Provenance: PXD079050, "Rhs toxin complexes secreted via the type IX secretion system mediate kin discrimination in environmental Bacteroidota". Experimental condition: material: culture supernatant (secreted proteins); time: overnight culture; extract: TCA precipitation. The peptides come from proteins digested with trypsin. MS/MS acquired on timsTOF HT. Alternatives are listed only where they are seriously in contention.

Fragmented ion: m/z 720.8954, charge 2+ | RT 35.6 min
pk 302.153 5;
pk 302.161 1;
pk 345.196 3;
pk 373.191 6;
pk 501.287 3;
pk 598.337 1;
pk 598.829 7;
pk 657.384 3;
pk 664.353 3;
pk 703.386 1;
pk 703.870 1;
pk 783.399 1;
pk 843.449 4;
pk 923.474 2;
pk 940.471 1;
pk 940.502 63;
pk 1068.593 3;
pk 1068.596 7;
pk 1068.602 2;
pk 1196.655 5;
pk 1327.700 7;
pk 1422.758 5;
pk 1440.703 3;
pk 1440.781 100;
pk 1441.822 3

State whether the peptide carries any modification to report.
No modifications to list.

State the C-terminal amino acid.
Arginine [R].

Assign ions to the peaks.
657.384: y5, 843.449: y7 +GE, 940.502: y8 +P, 1068.596: y9 +K, 1196.655: y11 +GA, 598.829: y11^2, 1327.700: y12 +M, 664.353: y12^2, 302.153: b3 +LMG, 373.191: b4 +A, 501.287: b5 +K, 598.337: b6 +P, 923.474: y8-17, 345.196: a4, 1440.781: precursor

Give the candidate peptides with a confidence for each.
LMGAKPGEVFVHR
Estimated probability: 99%

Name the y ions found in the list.
y5, y7, y8, y9, y11 and y12.